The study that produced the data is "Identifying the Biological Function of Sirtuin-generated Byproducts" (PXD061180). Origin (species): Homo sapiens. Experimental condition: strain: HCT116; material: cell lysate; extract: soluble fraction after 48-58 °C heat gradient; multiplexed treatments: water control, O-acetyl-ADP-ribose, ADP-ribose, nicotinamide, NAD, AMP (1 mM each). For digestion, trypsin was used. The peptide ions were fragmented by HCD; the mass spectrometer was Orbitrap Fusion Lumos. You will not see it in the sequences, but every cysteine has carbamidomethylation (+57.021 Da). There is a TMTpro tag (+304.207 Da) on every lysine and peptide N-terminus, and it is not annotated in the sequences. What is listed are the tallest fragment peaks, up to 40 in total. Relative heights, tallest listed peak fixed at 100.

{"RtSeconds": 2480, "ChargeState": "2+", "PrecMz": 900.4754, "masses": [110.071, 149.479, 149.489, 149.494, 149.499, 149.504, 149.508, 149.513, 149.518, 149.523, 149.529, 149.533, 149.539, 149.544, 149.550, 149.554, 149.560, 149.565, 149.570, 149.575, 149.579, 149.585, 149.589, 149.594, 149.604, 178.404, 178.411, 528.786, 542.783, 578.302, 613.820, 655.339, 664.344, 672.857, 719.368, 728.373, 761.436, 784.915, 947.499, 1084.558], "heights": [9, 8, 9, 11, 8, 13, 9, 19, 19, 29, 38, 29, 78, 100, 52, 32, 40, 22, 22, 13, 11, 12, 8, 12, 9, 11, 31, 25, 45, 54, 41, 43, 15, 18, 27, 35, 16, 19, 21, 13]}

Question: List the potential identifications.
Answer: DLIDEGHAATQLVN
Confidence: 99%
Competing matches: nothing close

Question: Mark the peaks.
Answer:
578.30 → b(8)^2+
542.78 → b(7)^2+
655.34 → b(10)-18^2+
613.82 → b(9)^2+
728.37 → b(11)^2+
719.37 → b(11)-18^2+
947.50 → b(6)
784.92 → b(12)^2+
761.44 → b(4)
664.34 → b(10)^2+
1084.56 → b(7)
110.07 → H immonium

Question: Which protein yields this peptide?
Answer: Replication factor C subunit 4 (RFC4, P35249), residues 295 to 308.

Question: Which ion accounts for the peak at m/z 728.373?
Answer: The peak at m/z 728.373 is assigned to b(11)^2+, which represents the first 11 residues (DLIDEGHAATQ), charge 2+.